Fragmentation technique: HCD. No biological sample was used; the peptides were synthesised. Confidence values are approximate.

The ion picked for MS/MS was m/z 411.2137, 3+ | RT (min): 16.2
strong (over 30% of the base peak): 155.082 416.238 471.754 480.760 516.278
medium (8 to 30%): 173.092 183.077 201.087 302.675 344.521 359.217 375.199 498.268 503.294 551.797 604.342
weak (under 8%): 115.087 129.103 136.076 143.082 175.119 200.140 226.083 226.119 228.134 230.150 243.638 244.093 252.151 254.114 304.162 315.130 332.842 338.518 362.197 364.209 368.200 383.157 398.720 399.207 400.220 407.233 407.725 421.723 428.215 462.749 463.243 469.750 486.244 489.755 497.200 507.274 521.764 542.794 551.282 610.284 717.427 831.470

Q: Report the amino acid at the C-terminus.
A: Arginine, R.

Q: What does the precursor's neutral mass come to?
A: Mass (neutral) 1230.619 Da, computed as (m/z − 1.00728) × 3.

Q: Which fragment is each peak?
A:
175.119  y(1) +R
304.162  y(2) +E
375.199  y(3) +A
503.294  y(4) +K
252.151  y(4)^2
604.342  y(5) +T
302.675  y(5)^2
717.427  y(6) +L
359.217  y(6)^2
831.470  y(7) +N
416.238  y(7)^2
480.760  y(8)^2 +E
516.278  y(9)^2 +A
344.521  y(9)^3
551.797  y(10)^2 +A
368.200  y(10)^3
201.087  b(2) +EA
243.638  y(4)-NH3^2
407.233  y(7)-H2O^2
407.725  y(7)-NH3^2
471.754  y(8)-H2O^2
507.274  y(9)-H2O^2
542.794  y(10)-H2O^2
183.077  b(2)-H2O
254.114  b(3)-H2O
383.157  b(4)-H2O
497.200  b(5)-H2O
610.284  b(6)-H2O
173.092  a(2)
115.087  AA-CO internal
143.082  AA internal
200.140  KA internal
226.083  EN-H2O internal
228.134  NL internal
230.150  TK internal
244.093  EN internal
315.130  AEN internal
428.215  AENL internal

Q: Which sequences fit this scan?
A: EAAENLTKAER
Probability correct: 0.99